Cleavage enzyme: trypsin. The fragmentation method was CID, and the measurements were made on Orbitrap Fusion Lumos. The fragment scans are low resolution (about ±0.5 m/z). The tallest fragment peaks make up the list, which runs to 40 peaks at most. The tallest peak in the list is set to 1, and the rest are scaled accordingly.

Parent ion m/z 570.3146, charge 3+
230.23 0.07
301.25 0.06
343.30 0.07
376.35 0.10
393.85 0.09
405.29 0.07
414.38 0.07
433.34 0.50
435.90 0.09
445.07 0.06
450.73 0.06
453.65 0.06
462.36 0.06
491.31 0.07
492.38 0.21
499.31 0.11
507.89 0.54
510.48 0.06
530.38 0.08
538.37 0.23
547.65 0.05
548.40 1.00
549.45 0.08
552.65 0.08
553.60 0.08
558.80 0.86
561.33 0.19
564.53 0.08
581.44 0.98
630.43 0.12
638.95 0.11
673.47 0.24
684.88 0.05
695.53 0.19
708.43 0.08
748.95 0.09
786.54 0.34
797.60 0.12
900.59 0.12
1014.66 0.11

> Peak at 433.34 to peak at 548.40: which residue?
The residue matching the gap of 115.06 is aspartate (D), residue mass 115.03.

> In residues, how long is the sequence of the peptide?
It contains 11 residues.

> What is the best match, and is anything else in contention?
{"[TMT6plex]-NTIDINNFDGK[TMT6plex]": 0.99}

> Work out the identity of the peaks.
376.35	y1
393.85	b5²⁺
405.29	y5²⁺
433.34	y2
462.36	y6²⁺
507.89	b7²⁺
548.40	y3
549.45	y3 iso1
564.53	prec-H2O³⁺
581.44	b8²⁺
638.95	b9²⁺
673.47	b4
695.53	y4
786.54	b5
900.59	b6
1014.66	b7

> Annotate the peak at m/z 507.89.
Peak m/z 507.89 -> b7²⁺: the first 7 residues (NTIDINN), charge 2+.

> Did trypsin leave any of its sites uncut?
No missed cleavages.

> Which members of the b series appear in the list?
b4, b5, b6, b7, b8 and b9.